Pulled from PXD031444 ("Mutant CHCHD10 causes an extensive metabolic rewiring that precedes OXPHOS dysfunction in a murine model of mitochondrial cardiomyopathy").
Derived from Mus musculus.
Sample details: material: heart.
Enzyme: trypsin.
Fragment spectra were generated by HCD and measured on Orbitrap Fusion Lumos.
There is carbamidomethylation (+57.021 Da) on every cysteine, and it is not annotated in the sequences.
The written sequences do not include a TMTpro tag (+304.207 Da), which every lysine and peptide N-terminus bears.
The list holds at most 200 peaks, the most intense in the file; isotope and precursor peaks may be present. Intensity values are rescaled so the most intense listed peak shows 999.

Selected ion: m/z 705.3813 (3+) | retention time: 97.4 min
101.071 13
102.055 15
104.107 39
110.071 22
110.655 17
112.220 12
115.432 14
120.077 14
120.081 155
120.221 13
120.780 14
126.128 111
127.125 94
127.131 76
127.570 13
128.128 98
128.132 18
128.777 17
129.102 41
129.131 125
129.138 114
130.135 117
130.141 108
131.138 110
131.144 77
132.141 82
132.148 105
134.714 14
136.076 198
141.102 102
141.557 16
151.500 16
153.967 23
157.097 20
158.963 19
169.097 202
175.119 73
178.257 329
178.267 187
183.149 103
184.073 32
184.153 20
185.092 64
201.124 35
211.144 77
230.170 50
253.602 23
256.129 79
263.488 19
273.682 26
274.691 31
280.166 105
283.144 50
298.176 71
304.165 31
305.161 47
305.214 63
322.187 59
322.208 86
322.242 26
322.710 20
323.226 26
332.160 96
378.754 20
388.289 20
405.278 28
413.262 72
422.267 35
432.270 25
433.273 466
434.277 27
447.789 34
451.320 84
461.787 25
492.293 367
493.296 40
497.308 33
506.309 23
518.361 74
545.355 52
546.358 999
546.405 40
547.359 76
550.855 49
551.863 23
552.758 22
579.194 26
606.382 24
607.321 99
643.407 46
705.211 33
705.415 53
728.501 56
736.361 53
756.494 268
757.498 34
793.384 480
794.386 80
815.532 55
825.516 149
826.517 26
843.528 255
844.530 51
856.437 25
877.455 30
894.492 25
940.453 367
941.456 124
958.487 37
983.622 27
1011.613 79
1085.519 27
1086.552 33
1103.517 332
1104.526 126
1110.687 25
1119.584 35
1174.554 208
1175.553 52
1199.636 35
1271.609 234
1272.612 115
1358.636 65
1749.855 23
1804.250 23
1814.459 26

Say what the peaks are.
- b2, 546.358
- y7, 793.384
- b1, 433.273
- y4, 492.293
- y8, 940.453
- y9, 1103.517
- b4, 756.494
- b5, 843.528
- y11, 1271.609
- y10, 1174.554
- int. PA, 169.097
- imm(Y), 136.076
- imm(F), 120.081
- b5-18, 825.516
- y9+i, 1104.526
- reporter, 129.131
- y8+i, 941.456
- reporter, 130.135
- y11+i, 1272.612
- reporter, 129.138
- reporter, 126.128
- reporter, 131.138
- reporter, 130.141
- reporter, 132.148
- int. PLS-18, 280.166
- int. LP-28, 183.149
- int. PA-28, 141.102
- y5, 607.321
- reporter, 128.128
- int. PAY, 332.160
- reporter, 127.125
- reporter, 132.141
- y7+i, 794.386
- b7, 1011.613
- int. SPA, 256.129
- reporter, 131.144
- int. LP, 211.144
- reporter, 127.131
- b2+i, 547.359
- a2, 518.361
- y1, 175.119
- int. PLS, 298.176
- y12, 1358.636
- int. SP, 185.092
- intact tag, 305.214
- y2, 322.187
- a4, 728.501
- a5, 815.532
- y6, 736.361
- y10+i, 1175.553
- b5+i, 844.530
- y2-17, 305.161
- b3, 643.407
- y4+i, 493.296
- int. LS, 201.124
- b4+i, 757.498
- y5^2, 304.165
- a1, 405.278
- b1+i, 434.277
- a7, 983.622
- b5-18+i, 826.517
- int. SP-28, 157.097
- int. LP-28+i, 184.153
- reporter, 128.132
- imm(E), 102.055
- imm(Q), 101.071

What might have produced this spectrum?
QLPLSPAYFGEDGIFR
Match probability: 0.99